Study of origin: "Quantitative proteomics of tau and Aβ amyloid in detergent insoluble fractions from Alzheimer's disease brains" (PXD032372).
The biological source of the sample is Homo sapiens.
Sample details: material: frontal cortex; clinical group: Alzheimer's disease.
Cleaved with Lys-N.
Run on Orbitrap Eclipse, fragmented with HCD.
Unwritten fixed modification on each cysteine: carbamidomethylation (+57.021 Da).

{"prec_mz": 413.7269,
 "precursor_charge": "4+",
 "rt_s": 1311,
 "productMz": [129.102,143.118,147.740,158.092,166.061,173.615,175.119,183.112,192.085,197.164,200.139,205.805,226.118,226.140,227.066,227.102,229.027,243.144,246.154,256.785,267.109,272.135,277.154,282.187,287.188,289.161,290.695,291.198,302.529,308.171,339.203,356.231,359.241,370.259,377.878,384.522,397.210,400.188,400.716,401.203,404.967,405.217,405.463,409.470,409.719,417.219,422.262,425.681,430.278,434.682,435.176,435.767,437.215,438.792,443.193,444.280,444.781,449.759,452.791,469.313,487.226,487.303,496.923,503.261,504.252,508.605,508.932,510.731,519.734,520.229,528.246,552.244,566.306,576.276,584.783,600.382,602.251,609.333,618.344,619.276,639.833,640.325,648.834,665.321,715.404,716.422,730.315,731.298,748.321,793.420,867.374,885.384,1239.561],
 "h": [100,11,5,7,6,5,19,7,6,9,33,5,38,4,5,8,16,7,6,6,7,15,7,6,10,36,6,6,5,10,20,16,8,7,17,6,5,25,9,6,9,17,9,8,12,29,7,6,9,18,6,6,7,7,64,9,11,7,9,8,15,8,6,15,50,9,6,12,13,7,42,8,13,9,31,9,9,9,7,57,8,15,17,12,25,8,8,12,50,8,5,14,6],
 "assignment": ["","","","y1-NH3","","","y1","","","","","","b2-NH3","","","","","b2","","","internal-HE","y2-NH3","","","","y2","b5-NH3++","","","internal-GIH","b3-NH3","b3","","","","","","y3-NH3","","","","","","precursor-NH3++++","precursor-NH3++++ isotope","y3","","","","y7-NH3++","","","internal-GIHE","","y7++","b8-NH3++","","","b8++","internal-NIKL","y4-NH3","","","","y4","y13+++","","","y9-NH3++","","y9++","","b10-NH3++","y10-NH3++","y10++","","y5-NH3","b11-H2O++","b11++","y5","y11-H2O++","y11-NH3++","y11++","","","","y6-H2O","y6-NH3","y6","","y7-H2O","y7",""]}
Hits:
1) KNIKLGIHEDSQNR - confident, 99%
PTMs: none
Theoretical neutral mass: 1650.8802 Da
Error: -1.0 ppm
Bond coverage: 12 of 13
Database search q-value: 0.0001
Residues the ladder does not order: G6-I7